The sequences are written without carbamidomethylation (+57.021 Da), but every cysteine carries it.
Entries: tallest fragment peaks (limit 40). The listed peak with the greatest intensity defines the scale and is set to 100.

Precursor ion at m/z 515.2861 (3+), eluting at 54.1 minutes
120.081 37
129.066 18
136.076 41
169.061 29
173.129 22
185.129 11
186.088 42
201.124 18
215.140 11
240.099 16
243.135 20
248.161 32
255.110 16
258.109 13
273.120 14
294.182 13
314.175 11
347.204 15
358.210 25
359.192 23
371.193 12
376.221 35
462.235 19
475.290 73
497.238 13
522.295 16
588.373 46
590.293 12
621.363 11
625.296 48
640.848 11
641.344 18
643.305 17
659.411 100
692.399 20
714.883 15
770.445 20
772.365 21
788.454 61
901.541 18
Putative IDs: {"GQSLEQLEALVQTK": 0.99}
Modified residues: none; Elemental formula: C66H114N18O24; From protein: Homer protein homolog 3 (HOMER3, Q9NSC5); Location: 254-267; Protein's organism: Homo sapiens
Labelled peaks:
120.081 37 ?
129.066 18 ?
136.076 41 ?
169.061 29 b2-17
173.129 22 internal SL-28
185.129 11 internal AL
186.088 42 b2
201.124 18 internal SL
215.140 11 internal LE-28
240.099 16 internal EQ-18
243.135 20 internal LE
248.161 32 y2
255.110 16 b3-18
258.109 13 internal EQ
273.120 14 b3
294.182 13 ?
314.175 11 ?
347.204 15 ?
358.210 25 y3-18
359.192 23 y3-17
371.193 12 internal LEQ
376.221 35 y3
462.235 19 ?
475.290 73 y4
497.238 13 b5-18
522.295 16 ?
588.373 46 y5
590.293 12 ?
621.363 11 ?
625.296 48 b6-18
640.848 11 ?
641.344 18 ?
643.305 17 b6
659.411 100 y6
692.399 20 ?
714.883 15 ?
770.445 20 y7-18
772.365 21 ?
788.454 61 y7
901.541 18 y8

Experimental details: Sample from Homo sapiens. Tandem mass spectra were obtained by HCD.